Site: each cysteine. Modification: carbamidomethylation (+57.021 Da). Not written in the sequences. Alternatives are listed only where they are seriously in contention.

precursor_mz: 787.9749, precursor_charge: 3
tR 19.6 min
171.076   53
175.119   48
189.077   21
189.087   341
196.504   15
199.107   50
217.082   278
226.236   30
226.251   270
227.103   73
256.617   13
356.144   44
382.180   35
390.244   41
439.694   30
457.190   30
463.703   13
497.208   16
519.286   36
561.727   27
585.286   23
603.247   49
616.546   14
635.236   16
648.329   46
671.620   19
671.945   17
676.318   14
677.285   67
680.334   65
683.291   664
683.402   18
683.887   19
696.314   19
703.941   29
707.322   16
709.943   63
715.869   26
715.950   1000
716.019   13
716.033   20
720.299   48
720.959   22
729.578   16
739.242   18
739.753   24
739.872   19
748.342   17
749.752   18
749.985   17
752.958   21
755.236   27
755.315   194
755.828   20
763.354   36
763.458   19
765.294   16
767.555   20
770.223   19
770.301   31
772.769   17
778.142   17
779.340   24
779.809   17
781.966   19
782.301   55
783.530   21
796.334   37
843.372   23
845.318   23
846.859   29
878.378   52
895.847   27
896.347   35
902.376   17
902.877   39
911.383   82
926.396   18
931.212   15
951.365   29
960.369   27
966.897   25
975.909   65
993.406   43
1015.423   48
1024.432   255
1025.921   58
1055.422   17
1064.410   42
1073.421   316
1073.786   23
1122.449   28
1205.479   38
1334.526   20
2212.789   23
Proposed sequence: SEPEETKEET[Phospho]EDDDEESKR
Est. probability: 99%
Mods: phosphorylation on T10
Formula: C89H141N24O49P
Precursor error: +0.5 ppm
Explained intensity: 62%
Bonds covered: 12 of 18
Order not shown by the fragments: S1-E2, P3-E4, K7-T10, S17-K18
Peak labels:
- 715.95: y17+++
- 189.09: a2+
- 1073.42: y17++
- 217.08: b2+
- 1024.43: y17-H3PO4++
- 755.32: parent-H3PO4+++
- 911.38: y15-H3PO4++
- 227.10: internal EP
- 975.91: y16-H3PO4++
- 782.30: parent-NH3+++
- 878.38: y7+
- 199.11: internal EP-CO
- 603.25: y10-H3PO4++
- 175.12: y1+
- 648.33: y5+
- 356.14: internal EPE
- 993.41: y8+
- 1064.41: y17-H2O++
- 390.24: y3+
- 1205.48: y10-H3PO4+
- 796.33: y13-H3PO4++
- 763.35: y6+
- 519.29: y4+
- 382.18: y6++
- 896.35: y14++ iso1
- 457.19: b8-NH3++
- 439.69: y7++
- 951.37: y15-H2O++
- 846.86: y14-H3PO4++
- 1122.45: y9+
- 895.85: y14++
- 561.73: y9++
- 960.37: y15++
- 845.32: y13++
- 585.29: internal PEETK
- 1334.53: y11-H3PO4+
- 781.97: parent-H2O+++
- 772.77: y12-NH3++
- 497.21: y8++

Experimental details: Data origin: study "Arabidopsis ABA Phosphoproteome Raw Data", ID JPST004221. The sample derives from Arabidopsis thaliana. Digested with trypsin. The fragmentation method was HCD, and the measurements were made on Q Exactive.